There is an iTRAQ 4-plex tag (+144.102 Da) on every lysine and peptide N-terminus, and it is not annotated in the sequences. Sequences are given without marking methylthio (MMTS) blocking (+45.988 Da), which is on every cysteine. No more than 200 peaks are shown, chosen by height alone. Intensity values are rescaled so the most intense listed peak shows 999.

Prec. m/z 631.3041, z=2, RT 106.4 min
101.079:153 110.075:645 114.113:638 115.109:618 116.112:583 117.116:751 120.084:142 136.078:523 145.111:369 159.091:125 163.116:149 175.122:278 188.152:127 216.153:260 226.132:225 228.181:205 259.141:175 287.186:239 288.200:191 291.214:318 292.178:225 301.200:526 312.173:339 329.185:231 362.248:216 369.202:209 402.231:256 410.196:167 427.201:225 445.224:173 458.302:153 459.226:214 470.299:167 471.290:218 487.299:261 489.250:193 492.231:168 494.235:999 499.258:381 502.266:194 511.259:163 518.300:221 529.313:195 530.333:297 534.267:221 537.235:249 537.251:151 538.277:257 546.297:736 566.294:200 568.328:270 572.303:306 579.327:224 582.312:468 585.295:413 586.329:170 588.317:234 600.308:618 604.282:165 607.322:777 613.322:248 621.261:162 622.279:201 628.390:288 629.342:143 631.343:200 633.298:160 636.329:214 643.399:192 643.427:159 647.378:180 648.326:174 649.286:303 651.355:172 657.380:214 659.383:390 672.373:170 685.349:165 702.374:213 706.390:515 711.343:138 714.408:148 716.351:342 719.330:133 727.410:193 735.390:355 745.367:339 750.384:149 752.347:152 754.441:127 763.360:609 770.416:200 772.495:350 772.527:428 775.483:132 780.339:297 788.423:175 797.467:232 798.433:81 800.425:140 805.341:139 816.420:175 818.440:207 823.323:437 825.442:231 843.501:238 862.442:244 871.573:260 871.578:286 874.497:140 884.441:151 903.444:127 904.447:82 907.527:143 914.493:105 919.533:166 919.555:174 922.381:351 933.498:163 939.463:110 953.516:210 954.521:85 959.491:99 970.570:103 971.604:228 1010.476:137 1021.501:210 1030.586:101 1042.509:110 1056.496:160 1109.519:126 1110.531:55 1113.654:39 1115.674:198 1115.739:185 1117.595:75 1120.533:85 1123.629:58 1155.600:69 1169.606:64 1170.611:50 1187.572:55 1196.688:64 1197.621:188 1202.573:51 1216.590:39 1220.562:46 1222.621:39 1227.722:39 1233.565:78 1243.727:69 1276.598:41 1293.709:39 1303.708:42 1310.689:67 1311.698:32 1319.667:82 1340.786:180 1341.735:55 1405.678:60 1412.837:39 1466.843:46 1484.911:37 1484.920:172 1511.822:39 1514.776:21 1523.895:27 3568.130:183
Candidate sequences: {"AAPDTYVAYF": "90%"}
Bond coverage: 6 of 9
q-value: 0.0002
Precursor neutral mass: 1260.594 Da
Order taken from the database: A1-A2, P3-D4, Y9-F10
Labelled peaks: 287.186: b2, 499.258: b4, 600.308: b5, 763.360: b6, 862.442: b7, 933.498: b8, 582.312: b5-H2O, 745.367: b6-H2O, 188.152: a1, 136.078: Y immonium, 114.113: reporter ion, 115.109: reporter ion, 116.112: reporter ion, 117.116: reporter ion
Probable second peptide in the scan: AYDLVLNGNEIGGGSIR [z=3] - 288.200: y2, 494.235: b3, 546.297: y6, 607.322: b4, 659.383: y7, 706.390: b5, 788.423: y8, 959.491: y10

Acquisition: The sample under study is from Acidithiobacillus ferrooxidans ATCC 53993. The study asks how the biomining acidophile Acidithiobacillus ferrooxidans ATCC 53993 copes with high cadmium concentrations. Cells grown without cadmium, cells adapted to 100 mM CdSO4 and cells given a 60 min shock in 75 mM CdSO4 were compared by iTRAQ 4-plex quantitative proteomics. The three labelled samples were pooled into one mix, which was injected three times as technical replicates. Experimental condition: strain: ATCC 53993; material: cells; itraq mix: control (114), adapted to 100 mM CdSO4 (115), 60 min shock in 75 mM CdSO4 (116). Digest: trypsin. For these measurements the instrument was TripleTOF 5600.